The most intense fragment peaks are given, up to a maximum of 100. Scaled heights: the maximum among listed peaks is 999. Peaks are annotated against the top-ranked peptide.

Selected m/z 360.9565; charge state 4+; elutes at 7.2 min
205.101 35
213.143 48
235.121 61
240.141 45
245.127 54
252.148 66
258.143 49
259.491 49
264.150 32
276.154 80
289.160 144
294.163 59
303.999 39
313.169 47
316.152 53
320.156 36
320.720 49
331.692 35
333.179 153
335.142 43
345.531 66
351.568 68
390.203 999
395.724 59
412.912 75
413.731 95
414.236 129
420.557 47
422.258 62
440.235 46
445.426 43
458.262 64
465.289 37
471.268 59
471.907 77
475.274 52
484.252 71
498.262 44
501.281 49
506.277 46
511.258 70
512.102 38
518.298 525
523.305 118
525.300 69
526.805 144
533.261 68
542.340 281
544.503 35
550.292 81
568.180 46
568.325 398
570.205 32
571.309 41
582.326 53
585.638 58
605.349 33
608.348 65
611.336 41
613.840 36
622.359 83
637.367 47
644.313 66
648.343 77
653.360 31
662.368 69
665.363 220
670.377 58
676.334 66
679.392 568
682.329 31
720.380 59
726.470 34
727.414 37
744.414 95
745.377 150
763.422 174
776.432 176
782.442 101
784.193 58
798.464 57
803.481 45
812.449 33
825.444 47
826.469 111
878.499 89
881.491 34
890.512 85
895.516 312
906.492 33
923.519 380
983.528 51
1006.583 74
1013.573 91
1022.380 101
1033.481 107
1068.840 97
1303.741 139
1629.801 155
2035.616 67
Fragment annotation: 390.203: y4, 679.392: b5, 518.298: y5, 568.325: b9-NH3²⁺, 923.519: b7, 895.516: a7, 542.340: int. RKEK, 665.363: y6, 776.432: b6, 333.179: y6²⁺, 745.377: y7-NH3, 289.160: y3, 1303.741: y11, 414.236: int. RKE, 744.414: y7-H2O, 890.512: y8, 276.154: b4²⁺, 648.343: y6-NH3, 662.368: b5-NH3, 422.258: b3, 294.163: b2, 245.127: int. PF, 258.143: int. KE, 501.281: y5-NH3, 259.491: b6³⁺, 331.692: b5-NH3²⁺, 605.349: b10²⁺, 906.492: b7-NH3
Proposed peptide: HRKEKPFKTGRG (99%)
Mods: none
Monoisotopic mass: 1439.8110 Da
Mass error: -9.7 ppm
Explained intensity: 55%
Order not shown by the fragments: R11-G12

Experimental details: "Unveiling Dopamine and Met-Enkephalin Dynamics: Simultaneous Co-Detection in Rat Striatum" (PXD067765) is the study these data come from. Material from Rattus norvegicus was analysed. Sample details: material: striatal slice releasate; extract: C18 microbead capture. Protease digestion: not performed. Acquisition was done on timsTOF Pro 2.